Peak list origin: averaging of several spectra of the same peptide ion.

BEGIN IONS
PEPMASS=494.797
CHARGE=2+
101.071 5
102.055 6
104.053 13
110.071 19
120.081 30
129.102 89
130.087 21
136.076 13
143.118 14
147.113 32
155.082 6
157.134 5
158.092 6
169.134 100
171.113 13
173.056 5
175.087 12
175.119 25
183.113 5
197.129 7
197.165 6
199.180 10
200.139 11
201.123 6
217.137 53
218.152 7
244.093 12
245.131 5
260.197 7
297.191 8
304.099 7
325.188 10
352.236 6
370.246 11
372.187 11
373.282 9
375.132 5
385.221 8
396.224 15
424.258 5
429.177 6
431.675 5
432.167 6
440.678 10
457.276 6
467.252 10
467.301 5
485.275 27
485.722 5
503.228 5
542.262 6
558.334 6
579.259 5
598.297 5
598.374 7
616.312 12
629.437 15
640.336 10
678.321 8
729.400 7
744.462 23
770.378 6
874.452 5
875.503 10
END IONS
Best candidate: LMDGAKLLK
Match probability: 0.99
Modifications: none
Molecular formula: C44H81N11O12S
Calculated monoisotopic mass: 987.5787 Da
Explained intensity: 41%
Protein: Isocitrate dehydrogenase [NADP] (icd, P08200)
Position in protein: 396-404
Organism: Escherichia coli
Order taken from the database: G4-K6
Ion assignments:
104.053 imm M
129.102 y1-H2O
130.087 y1-NH3
147.113 y1
217.137 a2
244.093 int DGA
245.131 b2
260.197 y2
304.099 int MDG
370.246 int GAKL
372.187 int DGAK
373.282 y3
375.132 int MDGA
598.297 b6-H2O
616.312 b6
629.437 y6
729.400 b7
744.462 y7
875.503 y8

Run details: The sample was taken from Escherichia coli. Fragmentation = HCD.